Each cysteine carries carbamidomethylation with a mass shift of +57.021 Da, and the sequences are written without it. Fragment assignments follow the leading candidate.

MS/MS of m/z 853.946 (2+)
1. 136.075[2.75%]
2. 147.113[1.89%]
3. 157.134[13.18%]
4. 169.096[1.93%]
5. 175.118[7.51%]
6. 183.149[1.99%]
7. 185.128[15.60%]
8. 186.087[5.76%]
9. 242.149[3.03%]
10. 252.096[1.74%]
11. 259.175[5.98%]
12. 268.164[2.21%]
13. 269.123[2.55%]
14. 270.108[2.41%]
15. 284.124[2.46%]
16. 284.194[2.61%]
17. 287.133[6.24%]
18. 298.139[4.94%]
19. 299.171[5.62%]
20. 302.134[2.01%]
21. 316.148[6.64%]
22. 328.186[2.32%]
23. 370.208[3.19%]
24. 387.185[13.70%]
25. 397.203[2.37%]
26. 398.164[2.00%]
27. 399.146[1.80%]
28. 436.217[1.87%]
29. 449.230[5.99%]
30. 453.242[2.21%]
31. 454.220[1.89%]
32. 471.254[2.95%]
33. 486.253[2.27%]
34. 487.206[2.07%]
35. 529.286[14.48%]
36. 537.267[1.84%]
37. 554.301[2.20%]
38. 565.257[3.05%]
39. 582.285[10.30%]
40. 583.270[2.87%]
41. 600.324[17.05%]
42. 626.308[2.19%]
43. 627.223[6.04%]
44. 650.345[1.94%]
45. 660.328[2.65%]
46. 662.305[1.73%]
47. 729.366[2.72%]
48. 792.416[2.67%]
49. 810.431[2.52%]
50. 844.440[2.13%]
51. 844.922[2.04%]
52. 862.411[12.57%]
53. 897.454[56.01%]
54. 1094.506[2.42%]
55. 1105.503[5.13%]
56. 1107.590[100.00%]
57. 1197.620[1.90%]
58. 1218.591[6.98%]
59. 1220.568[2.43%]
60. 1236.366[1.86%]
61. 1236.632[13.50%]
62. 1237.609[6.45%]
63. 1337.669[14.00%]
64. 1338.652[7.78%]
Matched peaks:
157.134 → a2
169.096 → int PA
175.118 → y1
185.128 → b2
186.087 → int GQ
242.149 → b3
269.123 → int GQT-H2O
287.133 → int GQT
298.139 → int PAE
299.171 → int LGQ
370.208 → b4
449.230 → y8++
453.242 → b5-H2O
471.254 → b5
529.286 → y4
554.301 → y10++
582.285 → b6-H2O
583.270 → b6-NH3
600.324 → y5
729.366 → y6
792.416 → b8-H2O
810.431 → b8
897.454 → y8
1107.590 → y10
1236.632 → y11
1337.669 → y12
Peptide call: ALGQTEPLPAEAPWAR, 99%
Modified residues: none
Calculated monoisotopic mass: 1705.8788 Da
Intensity explained: 70%
Species: Homo sapiens
Measured neutral mass: 1705.877 Da

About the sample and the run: The sample material stems from Homo sapiens. Experimental condition: material: colorectal tissue, microdissected cells (FFPE); clinical group: normal mucosa. Peptides were fragmented with HCD.